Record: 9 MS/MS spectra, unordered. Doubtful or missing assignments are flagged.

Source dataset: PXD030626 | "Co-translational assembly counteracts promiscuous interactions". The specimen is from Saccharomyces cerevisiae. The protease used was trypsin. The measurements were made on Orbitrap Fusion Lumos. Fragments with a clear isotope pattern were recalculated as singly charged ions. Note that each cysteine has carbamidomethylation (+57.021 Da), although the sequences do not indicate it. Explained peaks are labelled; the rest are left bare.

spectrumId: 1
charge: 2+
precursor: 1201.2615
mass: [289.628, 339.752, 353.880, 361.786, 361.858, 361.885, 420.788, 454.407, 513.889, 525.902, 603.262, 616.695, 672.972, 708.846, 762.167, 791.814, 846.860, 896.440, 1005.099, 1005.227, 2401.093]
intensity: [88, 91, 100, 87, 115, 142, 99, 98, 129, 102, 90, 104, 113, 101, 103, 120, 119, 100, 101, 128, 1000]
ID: no peptide assigned

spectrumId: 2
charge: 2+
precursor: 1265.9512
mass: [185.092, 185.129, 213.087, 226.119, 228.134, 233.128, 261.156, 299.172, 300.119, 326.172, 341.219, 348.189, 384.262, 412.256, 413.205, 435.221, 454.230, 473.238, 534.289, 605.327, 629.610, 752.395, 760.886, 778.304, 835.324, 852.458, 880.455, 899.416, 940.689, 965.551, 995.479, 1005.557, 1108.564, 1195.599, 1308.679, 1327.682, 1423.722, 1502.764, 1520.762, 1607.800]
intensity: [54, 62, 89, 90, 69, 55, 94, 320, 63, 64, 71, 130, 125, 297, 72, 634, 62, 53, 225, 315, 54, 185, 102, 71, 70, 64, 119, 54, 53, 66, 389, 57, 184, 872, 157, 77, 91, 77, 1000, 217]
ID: unidentified

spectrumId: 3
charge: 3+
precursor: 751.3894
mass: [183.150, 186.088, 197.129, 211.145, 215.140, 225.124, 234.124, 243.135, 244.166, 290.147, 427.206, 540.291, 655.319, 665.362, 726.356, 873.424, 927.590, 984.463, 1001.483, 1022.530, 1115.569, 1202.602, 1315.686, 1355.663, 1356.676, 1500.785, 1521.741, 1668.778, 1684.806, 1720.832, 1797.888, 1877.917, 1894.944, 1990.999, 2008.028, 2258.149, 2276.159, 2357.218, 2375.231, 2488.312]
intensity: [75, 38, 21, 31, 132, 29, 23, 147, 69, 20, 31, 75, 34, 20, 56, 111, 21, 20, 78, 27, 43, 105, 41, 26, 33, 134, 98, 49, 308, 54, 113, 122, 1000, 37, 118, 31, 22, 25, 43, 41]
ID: none found

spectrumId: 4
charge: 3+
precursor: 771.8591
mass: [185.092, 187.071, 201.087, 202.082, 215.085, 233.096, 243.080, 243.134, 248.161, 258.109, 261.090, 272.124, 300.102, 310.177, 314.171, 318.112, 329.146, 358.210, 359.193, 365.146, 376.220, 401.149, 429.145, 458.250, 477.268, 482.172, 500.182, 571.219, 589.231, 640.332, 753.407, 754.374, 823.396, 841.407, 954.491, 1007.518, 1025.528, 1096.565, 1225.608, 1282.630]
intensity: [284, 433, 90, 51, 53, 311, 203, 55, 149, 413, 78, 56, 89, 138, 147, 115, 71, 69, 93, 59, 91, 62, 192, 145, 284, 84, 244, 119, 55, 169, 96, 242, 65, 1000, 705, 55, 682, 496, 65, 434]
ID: unassigned

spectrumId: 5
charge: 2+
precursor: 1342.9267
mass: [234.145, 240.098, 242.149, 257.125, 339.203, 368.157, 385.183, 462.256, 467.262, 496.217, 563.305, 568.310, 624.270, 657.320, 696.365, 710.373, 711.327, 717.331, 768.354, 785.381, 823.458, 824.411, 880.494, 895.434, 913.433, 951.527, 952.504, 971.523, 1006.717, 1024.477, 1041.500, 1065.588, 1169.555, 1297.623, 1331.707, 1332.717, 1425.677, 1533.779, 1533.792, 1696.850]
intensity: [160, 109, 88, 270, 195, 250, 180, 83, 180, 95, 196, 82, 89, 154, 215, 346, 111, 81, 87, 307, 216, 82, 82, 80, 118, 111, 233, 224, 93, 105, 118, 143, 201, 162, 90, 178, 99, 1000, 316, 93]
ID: no peptide assigned

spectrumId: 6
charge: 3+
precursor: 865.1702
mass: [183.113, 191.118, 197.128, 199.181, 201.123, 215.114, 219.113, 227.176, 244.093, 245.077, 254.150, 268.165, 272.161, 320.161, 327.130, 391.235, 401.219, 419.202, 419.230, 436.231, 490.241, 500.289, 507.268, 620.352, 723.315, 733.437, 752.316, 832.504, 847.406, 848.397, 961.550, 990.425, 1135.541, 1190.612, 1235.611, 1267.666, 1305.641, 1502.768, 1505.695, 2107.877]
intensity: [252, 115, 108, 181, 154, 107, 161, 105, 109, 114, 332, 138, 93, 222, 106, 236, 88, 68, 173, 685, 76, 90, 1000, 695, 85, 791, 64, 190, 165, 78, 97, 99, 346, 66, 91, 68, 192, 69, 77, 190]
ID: unassigned

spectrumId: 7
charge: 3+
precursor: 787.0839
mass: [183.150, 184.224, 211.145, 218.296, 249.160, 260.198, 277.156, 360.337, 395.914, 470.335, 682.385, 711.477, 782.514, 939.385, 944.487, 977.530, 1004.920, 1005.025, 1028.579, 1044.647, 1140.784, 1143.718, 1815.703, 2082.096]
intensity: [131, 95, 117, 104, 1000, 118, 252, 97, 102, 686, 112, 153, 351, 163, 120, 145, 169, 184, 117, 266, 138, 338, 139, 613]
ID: unassigned

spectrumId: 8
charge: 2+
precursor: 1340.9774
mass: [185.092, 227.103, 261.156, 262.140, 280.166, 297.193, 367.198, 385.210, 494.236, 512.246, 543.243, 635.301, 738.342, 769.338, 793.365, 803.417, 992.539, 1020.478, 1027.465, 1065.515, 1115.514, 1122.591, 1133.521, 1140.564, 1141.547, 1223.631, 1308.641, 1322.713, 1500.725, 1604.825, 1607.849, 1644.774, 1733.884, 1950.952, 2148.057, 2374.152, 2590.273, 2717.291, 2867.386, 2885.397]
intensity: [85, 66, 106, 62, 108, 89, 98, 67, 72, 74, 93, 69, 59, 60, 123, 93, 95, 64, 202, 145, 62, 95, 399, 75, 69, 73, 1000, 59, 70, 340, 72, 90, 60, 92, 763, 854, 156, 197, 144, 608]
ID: no reliable match

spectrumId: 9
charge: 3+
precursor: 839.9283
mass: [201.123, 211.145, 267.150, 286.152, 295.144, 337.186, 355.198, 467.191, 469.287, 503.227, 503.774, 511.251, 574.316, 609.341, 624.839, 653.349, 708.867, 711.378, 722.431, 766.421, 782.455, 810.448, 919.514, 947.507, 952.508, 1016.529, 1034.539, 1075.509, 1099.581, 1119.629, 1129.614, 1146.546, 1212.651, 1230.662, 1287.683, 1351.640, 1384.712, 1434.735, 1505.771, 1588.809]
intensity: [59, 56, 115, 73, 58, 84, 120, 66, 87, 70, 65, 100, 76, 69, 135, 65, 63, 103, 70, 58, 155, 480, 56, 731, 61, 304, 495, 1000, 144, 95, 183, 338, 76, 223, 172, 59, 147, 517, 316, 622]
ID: none found